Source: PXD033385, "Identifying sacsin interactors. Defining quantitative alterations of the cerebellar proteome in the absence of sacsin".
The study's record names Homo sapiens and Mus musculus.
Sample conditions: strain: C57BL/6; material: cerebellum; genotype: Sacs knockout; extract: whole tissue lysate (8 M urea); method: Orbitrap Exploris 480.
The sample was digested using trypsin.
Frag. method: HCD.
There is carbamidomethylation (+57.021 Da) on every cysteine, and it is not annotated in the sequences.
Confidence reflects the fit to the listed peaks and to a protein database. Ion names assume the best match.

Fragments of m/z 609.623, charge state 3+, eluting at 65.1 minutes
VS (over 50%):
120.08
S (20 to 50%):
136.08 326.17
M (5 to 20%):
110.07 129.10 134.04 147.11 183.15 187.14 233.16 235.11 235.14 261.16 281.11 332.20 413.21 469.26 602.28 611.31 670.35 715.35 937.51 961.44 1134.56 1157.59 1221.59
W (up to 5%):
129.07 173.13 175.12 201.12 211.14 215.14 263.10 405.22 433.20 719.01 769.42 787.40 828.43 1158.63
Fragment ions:
134.04	y1 +D
281.11	y2 +F
261.16	b2 +FL
332.20	b3 +A
1134.56	b10
1221.59	b11 +S
611.31	b11++
263.10	y2-H2O
1157.59	b11-CH4SO
233.16	a2
129.07	internal-GA
183.15	internal-PL-CO
211.14	internal-PL
326.17	internal-PLD
413.21	internal-SPLD
120.08	imm(F)
Best candidate: FLALM(ox)REEGASPLDFD
How sure: 90%
Theoretical neutral mass: 1825.8557 Da
Cleavages seen: 6 of 15
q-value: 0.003
Species: Mus musculus
Neutral mass: 1825.847 Da
Residues the ladder does not order: F1-L2, L4-A10, P12-D14